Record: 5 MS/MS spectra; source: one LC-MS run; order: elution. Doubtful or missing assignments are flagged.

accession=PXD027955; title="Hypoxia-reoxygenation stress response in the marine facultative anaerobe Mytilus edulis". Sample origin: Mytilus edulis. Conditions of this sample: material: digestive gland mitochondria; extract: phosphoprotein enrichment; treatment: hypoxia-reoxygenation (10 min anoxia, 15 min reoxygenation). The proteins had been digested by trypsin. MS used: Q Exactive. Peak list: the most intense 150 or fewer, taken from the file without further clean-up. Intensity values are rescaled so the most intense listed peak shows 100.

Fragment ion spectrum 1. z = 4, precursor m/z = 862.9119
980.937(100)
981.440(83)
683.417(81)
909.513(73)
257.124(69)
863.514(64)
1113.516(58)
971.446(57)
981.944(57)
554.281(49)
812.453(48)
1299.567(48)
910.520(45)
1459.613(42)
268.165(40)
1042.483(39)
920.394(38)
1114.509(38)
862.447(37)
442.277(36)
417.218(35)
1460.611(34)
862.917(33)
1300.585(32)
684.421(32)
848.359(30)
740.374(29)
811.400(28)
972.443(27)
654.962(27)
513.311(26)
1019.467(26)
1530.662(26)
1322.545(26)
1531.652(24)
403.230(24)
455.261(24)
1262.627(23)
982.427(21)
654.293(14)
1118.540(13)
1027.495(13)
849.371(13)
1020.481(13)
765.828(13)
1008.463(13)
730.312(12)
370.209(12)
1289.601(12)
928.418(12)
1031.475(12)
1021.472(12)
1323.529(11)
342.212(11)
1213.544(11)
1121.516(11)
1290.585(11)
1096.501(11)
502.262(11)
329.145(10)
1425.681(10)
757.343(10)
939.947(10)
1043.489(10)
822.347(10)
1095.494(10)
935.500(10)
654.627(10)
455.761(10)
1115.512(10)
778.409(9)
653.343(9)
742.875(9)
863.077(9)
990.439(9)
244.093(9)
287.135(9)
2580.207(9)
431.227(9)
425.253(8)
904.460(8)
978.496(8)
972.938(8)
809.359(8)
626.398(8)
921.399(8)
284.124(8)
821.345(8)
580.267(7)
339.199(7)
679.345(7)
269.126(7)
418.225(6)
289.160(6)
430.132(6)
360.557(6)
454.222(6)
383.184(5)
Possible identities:
  GQAIVYNDGKDQVVPGLYAC[Carbamidomethyl]GEAAC[Carbamidomethyl]ASVHGANR via the M+1 peak - strong, 85%
  anything else - very weak, 15%
Calculated monoisotopic mass: 3446.6096 Da
Cleavages seen: 16 of 32
Source protein: Succinate dehydrogenase [ubiquinone] flavoprotein subunit, mitochondrial (MEDL_41764, A0A8S3TEG9)
Precursor neutral mass: 3447.618 Da (M+1 peak)
Identified fragments:
mz,ion
244.09,internal-DQ
257.12,b3
268.17,internal-PGL
269.13,y5-NH3++
289.16,y2
329.15,internal-GEAA
342.21,a4
370.21,b4
417.22,y4
418.23,y4 isotope
431.23,internal-PGLY
502.26,internal-PGLYA
554.28,y5
653.34,y6
654.29,y19+++
654.63,y19+++ isotope
730.31,y14++
740.37,y7
765.83,y15++
811.40,y8
971.45,y9
972.44,y9 isotope
980.94,y19++
981.44,y19++ isotope
981.94,y19++ 2nd isotope
1042.48,y10
1043.49,y10 isotope
1095.49,y11-H2O
1096.50,y11-NH3
1113.52,y11
1289.60,b12
1299.57,y13
1459.61,y14
1460.61,y14 isotope
1530.66,y15
1531.65,y15 isotope

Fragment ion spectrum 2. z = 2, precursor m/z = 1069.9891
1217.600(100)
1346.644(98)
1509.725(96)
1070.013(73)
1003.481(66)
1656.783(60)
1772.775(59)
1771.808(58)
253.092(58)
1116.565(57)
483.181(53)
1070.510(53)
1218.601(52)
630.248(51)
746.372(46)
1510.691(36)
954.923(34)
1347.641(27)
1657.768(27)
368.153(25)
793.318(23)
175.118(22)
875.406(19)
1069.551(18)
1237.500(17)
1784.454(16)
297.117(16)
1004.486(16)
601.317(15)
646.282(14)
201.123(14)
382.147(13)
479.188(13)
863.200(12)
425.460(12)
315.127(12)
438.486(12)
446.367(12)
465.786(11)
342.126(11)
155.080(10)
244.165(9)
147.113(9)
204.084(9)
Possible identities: unknown
Precursor neutral mass: 2137.964 Da

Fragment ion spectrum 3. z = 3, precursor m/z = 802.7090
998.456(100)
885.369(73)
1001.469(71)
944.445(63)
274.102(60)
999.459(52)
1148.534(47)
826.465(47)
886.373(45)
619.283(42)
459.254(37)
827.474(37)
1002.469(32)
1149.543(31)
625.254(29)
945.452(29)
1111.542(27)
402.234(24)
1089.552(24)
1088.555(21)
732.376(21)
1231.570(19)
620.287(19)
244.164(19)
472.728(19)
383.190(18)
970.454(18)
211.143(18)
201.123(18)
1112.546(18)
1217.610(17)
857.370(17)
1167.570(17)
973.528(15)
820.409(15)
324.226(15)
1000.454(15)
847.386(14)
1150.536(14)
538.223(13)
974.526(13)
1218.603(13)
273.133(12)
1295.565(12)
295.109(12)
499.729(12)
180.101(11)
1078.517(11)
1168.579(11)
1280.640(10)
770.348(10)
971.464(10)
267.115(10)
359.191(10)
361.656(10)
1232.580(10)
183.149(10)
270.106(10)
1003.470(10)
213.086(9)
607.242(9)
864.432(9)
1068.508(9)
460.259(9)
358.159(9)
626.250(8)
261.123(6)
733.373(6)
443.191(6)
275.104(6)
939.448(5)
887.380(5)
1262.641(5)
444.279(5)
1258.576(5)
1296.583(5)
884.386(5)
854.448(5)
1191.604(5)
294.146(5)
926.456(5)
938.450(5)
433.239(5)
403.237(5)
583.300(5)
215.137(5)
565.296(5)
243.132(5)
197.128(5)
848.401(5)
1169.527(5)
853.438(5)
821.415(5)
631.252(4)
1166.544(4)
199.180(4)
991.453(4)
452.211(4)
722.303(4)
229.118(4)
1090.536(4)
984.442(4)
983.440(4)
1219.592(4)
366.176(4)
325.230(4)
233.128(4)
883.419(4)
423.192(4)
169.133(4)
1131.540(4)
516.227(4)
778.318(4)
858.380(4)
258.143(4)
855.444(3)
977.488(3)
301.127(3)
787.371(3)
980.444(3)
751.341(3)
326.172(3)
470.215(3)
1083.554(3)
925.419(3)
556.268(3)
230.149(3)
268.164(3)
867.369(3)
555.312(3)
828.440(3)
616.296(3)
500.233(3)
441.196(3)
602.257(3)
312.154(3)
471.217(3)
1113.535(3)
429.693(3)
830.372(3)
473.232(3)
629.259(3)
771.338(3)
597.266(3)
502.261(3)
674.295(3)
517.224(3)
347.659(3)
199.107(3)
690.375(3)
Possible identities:
  N[Deamidated]LHGDSPYLIM[Oxidation]FGPDIC[Carbamidomethyl]GPGTK - very strong, 98%
Calculated monoisotopic mass: 2405.1032 Da
Precursor error: +0.8 ppm
Cleavages seen: 17 of 21
Precursor neutral mass: 2405.105 Da
Identified fragments:
mz,ion
201.12,a2
213.09,internal-PD
229.12,b2
230.15,y2-H2O
233.13,internal-PY-CO
261.12,internal-PY
267.12,internal-M[Oxidation]F-CO
270.11,internal-GPD
295.11,internal-M[Oxidation]F
326.17,internal-PDI
361.66,b7++
366.18,b3
383.19,internal-GPDI
402.23,y4
403.24,y4 isotope
423.19,b4
443.19,b8++
459.25,y5
460.26,y5 isotope
472.73,y9++
473.23,y9++ isotope
499.73,b9++
500.23,b9++ isotope
538.22,b5
556.27,b10++
602.26,y6-NH3
607.24,b6-H2O
619.28,y6
620.29,y6 isotope
625.25,b6
722.30,b7
732.38,y7
733.37,y7 isotope
830.37,y8-NH3
847.39,y8
857.37,a8
858.38,a8 isotope
867.37,b8-H2O
885.37,b8
886.37,b8 isotope
887.38,b8 2nd isotope
944.45,y9
945.45,y9 isotope
970.45,a9
971.46,a9 isotope
980.44,b9-H2O
983.44,y18-H2O++
984.44,y10-NH3
998.46,b9
999.46,b9 isotope
1000.45,b9 2nd isotope
1001.47,y10
1002.47,y10 isotope
1003.47,y10 2nd isotope
1111.54,b10
1112.55,b10 isotope
1148.53,y11
1149.54,y11 isotope
1150.54,y11 2nd isotope
1231.57,y12-CH4SO
1232.58,y12-CH4SO isotope
1258.58,b11
1295.57,y12

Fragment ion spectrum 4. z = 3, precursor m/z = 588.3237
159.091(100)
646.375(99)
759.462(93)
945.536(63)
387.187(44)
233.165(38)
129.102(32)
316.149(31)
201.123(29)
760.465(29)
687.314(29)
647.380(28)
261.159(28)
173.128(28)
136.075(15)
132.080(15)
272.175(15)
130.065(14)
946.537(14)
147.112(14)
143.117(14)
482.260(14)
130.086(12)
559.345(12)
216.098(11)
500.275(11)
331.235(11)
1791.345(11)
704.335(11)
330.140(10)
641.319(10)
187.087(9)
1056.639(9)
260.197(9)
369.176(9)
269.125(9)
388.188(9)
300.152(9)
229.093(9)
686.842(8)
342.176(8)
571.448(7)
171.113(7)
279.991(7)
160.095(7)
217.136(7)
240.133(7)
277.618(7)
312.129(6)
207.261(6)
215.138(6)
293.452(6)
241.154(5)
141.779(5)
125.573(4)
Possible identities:
  IFNTNNLWISLDAIK via the M+1 peak - very strong, 99%
Calculated monoisotopic mass: 1760.9461 Da
Cleavages seen: 9 of 14
Source protein: UTP--glucose-1-phosphate uridylyltransferase (MEDL_63916, A0A8S3VF90)
Precursor neutral mass: 1761.949 Da (M+1 peak)
Identified fragments:
mz,ion
129.10,y1-H2O
130.09,y1-NH3
147.11,y1
159.09,imm W
160.10,imm W isotope
173.13,internal-IS-CO
201.12,internal-IS
216.10,internal-NT
229.09,internal-NN
233.17,a2
260.20,y2
261.16,b2
300.15,internal-LDA
312.13,internal-NTN-H2O
316.15,internal-SLD
330.14,internal-NTN
331.24,y3
342.18,internal-NNL
387.19,internal-SLDA
388.19,internal-SLDA isotope
559.35,y5
646.38,y6
647.38,y6 isotope
687.31,b6-NH3
704.34,b6
759.46,y7
760.47,y7 isotope
945.54,y8
946.54,y8 isotope

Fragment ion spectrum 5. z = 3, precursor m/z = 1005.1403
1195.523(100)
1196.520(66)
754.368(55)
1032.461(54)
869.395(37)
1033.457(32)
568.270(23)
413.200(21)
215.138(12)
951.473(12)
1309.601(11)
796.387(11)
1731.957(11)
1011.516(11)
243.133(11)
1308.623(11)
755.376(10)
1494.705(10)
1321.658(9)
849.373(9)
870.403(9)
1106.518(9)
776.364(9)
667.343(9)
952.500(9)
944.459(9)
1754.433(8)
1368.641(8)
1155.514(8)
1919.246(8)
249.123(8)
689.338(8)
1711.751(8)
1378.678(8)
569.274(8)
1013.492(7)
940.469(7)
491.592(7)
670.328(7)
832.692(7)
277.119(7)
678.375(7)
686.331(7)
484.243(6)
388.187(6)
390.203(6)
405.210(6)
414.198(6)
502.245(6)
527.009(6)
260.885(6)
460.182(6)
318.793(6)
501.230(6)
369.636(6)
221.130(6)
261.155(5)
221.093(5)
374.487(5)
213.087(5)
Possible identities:
  ELFEC[Carbamidomethyl]GISVAPVTDWLYYDSVYTER via the M+1 peak - very strong, 99%
Calculated monoisotopic mass: 3011.3899 Da
Cleavages seen: 13 of 24
Source protein: Uncharacterized protein (MEDL_56163, A0A8S3UCR0)
Precursor neutral mass: 3012.399 Da (M+1 peak)
Identified fragments:
mz,ion
215.14,a2
243.13,b2
249.12,internal-FE-CO
277.12,internal-FE
388.19,y3-NH3
390.20,b3
405.21,y3
413.20,internal-PVTD
460.18,internal-EC[Carbamidomethyl]GI
501.23,b4-H2O
568.27,y4
569.27,y4 isotope
667.34,y5
754.37,y6
755.38,y6 isotope
849.37,b7
869.40,y7
870.40,y7 isotope
1032.46,y8
1033.46,y8 isotope
1106.52,b10
1195.52,y9
1196.52,y9 isotope
1308.62,y10
1494.71,y11